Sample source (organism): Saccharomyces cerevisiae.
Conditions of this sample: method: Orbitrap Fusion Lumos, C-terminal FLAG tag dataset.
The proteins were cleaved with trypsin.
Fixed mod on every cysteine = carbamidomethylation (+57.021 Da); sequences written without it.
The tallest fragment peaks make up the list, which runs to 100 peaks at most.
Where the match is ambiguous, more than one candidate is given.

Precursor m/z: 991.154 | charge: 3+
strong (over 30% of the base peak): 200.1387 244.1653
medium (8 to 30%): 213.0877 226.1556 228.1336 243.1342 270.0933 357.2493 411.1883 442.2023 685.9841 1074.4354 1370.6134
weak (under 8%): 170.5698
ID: NLPDPTVNEENFLEEFVNQQAWIPK
Confidence in the match: 60%
Precursor neutral mass: 2970.440 Da
Assignments: 244.1653 is y2, 357.2493 is y3, 228.1336 is b2, 1370.6134 is b12, 226.1556 is y2-H2O, 200.1387 is a2, 213.0877 is internal-PD, 243.1342 is internal-LE, 411.1883 is internal-PDPT, 442.2023 is internal-NQQA